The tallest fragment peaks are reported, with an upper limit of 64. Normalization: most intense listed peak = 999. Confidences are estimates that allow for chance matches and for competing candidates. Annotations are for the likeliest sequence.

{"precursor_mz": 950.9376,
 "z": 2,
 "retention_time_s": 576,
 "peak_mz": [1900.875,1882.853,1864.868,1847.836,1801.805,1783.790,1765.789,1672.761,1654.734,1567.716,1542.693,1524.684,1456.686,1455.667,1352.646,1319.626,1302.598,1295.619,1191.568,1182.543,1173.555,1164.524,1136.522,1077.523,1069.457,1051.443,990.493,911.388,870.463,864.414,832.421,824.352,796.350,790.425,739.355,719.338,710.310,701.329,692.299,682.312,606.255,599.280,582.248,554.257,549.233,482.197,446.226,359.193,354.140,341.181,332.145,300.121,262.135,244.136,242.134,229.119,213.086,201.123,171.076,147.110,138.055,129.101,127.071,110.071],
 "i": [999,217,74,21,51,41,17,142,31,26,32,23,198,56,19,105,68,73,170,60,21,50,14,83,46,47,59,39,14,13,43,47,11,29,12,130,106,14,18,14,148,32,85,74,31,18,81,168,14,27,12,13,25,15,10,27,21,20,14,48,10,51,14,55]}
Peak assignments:
147.110 → y(1)
359.193 → y(3)
446.226 → y(4)
549.233 → y(5)
606.255 → y(6)
719.338 → y(7)
832.421 → y(8)
990.493 → y(10)
1077.523 → y(11)
1191.568 → y(12)
1319.626 → y(13)
1456.686 → y(14)
1672.761 → y(16)
1801.805 → y(17)
229.119 → b(2)
582.248 → b(5)
710.310 → b(6)
824.352 → b(7)
911.388 → b(8)
1069.457 → b(10)
1182.543 → b(11)
1295.619 → b(12)
1352.646 → b(13)
1455.667 → b(14)
1542.693 → b(15)
129.101 → y(1)-H2O
341.181 → y(3)-H2O
701.329 → y(7)-H2O
1173.555 → y(12)-H2O
1302.598 → y(13)-NH3
1567.716 → y(15)-H2O
1654.734 → y(16)-H2O
1783.790 → y(17)-H2O
692.299 → b(6)-H2O
1051.443 → b(10)-H2O
1164.524 → b(11)-H2O
1524.684 → b(15)-H2O
201.123 → a(2)
554.257 → a(5)
682.312 → a(6)
1900.875 → parent
213.086 → PD internal
300.121 → SPD internal
354.140 → SEH internal
482.197 → SEHQ internal
110.071 → imm H
Potential peptides:
* VESEHQNSGTILGCSPDK - 99%
Formula: C77H125N23O31S | Monoisotopic mass: 1899.8633 Da | Precursor error: -1.4 ppm | Intensity explained: 87% | Bonds covered: 14 of 17 | Precursor neutral mass: 1899.861 Da

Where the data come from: Enzyme used for proteolysis: trypsin.